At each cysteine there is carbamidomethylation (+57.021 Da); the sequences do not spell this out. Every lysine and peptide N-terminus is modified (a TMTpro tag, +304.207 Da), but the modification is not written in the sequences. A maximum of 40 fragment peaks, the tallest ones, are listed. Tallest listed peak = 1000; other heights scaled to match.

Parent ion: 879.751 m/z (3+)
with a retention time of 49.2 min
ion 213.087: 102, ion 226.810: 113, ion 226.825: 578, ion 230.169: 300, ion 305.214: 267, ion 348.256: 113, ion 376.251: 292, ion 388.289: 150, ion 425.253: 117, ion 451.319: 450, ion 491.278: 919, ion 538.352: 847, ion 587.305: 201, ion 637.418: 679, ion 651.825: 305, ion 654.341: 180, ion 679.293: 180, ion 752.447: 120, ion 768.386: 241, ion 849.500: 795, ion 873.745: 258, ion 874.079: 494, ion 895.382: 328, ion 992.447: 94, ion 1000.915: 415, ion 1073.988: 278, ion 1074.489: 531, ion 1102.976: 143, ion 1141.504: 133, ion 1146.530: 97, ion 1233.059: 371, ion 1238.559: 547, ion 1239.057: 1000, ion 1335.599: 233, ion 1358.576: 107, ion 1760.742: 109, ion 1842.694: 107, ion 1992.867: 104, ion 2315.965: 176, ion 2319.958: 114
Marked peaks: int. PD = 213.087, cleaved tag = 305.214, a1+ = 348.256, b1+ = 376.251, y5++ = 425.253, y1+ = 451.319, b2+ = 491.278, y2+ = 538.352, y3+ = 637.418, y9++ = 651.825, b3+ = 654.341, y4+ = 752.447, b4+ = 768.386, y5+ = 849.500, prec-H2O+++ = 873.745, prec-NH3+++ = 874.079, y15++ = 992.447, y16++ = 1073.988, y16++ isotope = 1074.489, b9+ = 1335.599
Proposed sequence: ADYNSTTYDESSQPDVSK + a sodium ion in place of a proton (+21.982 Da) (site open)
Est. probability: 0.90
Alternatives: nothing close
Source protein: Porin (Bd0459, Q6MQK7); Protein's organism: Bdellovibrio bacteriovorus; Neutral mass: 2636.231 Da

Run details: Protease used: trypsin. MS used: Orbitrap Fusion Lumos.